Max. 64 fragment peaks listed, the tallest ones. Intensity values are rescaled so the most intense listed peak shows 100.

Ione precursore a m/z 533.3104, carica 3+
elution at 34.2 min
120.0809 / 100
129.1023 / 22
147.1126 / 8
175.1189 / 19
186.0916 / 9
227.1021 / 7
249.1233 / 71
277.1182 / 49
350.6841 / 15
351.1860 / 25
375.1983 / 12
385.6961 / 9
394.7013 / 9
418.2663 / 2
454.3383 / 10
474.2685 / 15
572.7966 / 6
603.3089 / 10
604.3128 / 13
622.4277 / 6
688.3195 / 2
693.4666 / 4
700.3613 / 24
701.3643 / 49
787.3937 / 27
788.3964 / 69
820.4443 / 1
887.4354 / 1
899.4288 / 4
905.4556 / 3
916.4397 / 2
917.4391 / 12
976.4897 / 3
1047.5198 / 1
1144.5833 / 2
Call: KLLVPAAEGEDSLKK (strong, 90%)
Theoretical neutral mass: 1596.9087 Da | Precursor mass error: +0.4 ppm | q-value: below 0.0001 | Protein's organism: Mus musculus | Residues whose order the peaks leave open: K1-V4, P5-A6, E8-K14
Fragment annotation:
147.1126 → y1 +K
905.4556 → y8
976.4897 → y9 +A
1144.5833 → y11 +PA
572.7966 → y11^2
454.3383 → b4
622.4277 → b6 +PA
693.4666 → b7 +A
129.1023 → y1-H2O
Probably mixed in: FESPEVAER, 2+, precursor 532.26. Ions: y1 175.1189, b2 277.1182, y3 375.1983, y4 474.2685, y5 603.3089, y6 700.3613, y7 787.3937, y8 916.4397

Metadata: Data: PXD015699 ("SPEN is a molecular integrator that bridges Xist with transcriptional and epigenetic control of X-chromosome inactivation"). Sample organism: Mus musculus. Sample details: material: nuclear extract; extract: GFP-trap immunoprecipitate. The digest was prepared with trypsin. The peptide ions were fragmented by HCD; the mass spectrometer was Q Exactive HF-X.